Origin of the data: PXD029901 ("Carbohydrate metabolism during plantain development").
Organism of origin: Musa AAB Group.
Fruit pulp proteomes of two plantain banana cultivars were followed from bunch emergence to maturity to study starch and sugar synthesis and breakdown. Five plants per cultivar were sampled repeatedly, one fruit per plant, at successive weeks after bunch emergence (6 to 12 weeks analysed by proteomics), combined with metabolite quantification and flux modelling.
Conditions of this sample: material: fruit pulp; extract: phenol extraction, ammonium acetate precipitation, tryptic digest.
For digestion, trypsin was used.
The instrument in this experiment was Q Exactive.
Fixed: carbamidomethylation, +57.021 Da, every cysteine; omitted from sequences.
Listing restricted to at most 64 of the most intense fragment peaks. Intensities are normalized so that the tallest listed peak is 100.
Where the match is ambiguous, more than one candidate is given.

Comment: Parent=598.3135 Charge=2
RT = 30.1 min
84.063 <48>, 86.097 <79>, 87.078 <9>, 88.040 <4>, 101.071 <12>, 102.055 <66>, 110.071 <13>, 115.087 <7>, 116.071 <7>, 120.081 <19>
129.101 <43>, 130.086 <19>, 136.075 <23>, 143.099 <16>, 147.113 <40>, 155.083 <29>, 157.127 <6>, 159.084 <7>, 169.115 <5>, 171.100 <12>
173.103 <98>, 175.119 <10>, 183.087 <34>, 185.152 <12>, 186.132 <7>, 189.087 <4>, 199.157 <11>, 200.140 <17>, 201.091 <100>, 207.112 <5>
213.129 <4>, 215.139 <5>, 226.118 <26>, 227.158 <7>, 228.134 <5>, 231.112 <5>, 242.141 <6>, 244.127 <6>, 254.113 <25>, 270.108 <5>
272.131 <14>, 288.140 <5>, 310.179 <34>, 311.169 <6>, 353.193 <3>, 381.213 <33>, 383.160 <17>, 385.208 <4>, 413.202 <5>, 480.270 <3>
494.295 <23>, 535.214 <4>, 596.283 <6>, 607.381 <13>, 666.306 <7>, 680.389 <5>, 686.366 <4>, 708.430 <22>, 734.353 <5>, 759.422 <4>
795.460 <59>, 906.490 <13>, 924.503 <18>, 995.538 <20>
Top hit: EAAESTLLAYK - 0.99
Modifications: none
Calculated monoisotopic mass: 1194.6132 Da
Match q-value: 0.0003
Measured neutral mass: 1194.612 Da
Order not shown by the fragments: E1-A2
Peaks accounted for:
84.063 <48> ?, 86.097 <79> immonium L/I, 87.078 <9> ?, 88.040 <4> ?, 101.071 <12> ?, 102.055 <66> a1, 110.071 <13> ?, 115.087 <7> ?, 116.071 <7> ?, 120.081 <19> ?
129.101 <43> y1-H2O, 130.086 <19> y1-NH3, 136.075 <23> immonium Y, 143.099 <16> ?, 147.113 <40> y1, 155.083 <29> ?, 157.127 <6> ?, 159.084 <7> ?, 169.115 <5> ?, 171.100 <12> ?
173.103 <98> ?, 175.119 <10> ?, 183.087 <34> ?, 185.152 <12> ?, 186.132 <7> ?, 189.087 <4> int ST, 199.157 <11> ?, 200.140 <17> ?, 201.091 <100> ?, 207.112 <5> ?
213.129 <4> ?, 215.139 <5> int TL, 226.118 <26> ?, 227.158 <7> ?, 228.134 <5> ?, 231.112 <5> ?, 242.141 <6> ?, 244.127 <6> a3, 254.113 <25> b3-H2O, 270.108 <5> ?
272.131 <14> ?, 288.140 <5> ?, 310.179 <34> y2, 311.169 <6> ?, 353.193 <3> ?, 381.213 <33> y3, 383.160 <17> b4-H2O, 385.208 <4> ?, 413.202 <5> ?, 480.270 <3> ?
494.295 <23> y4, 535.214 <4> ?, 596.283 <6> ?, 607.381 <13> y5, 666.306 <7> ?, 680.389 <5> ?, 686.366 <4> ?, 708.430 <22> y6, 734.353 <5> ?, 759.422 <4> ?
795.460 <59> y7, 906.490 <13> y8-H2O, 924.503 <18> y8, 995.538 <20> y9